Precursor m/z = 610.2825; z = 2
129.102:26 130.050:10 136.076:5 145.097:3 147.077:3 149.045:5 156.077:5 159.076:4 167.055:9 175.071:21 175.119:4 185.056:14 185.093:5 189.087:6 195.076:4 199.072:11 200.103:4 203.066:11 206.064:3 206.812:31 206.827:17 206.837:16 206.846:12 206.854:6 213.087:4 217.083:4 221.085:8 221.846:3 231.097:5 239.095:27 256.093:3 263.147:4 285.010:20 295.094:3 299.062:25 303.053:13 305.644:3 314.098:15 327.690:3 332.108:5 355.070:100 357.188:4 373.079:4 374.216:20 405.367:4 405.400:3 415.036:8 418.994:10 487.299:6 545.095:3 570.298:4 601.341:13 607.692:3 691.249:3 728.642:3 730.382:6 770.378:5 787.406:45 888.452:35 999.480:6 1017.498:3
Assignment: DSETGENIRQA 0.99
PTMs: none
Matched intensity: 32%
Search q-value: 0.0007
Precursor neutral mass: 1218.550 Da
Assignments: 175.071 (a2) | 185.056 (b2-H2O) | 200.103 (y2-H2O) | 203.066 (b2) | 314.098 (b3-H2O) | 332.108 (b3) | 357.188 (y3-NH3) | 374.216 (y3) | 487.299 (y4) | 601.341 (y5) | 730.382 (y6) | 770.378 (y7-NH3) | 787.406 (y7) | 888.452 (y8) | 999.480 (y9-H2O) | 1017.498 (y9)

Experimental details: The sample analysed here came from Homo sapiens. Sample conditions: material: organoid conditioned medium; treatment: forskolin; dose: 10 µM; time: 24 h secretion after 5 days differentiation; extract: 10 kDa filtrate, endogenous peptides. Digestion enzyme: trypsin. Acquired on Q Exactive HF with HCD.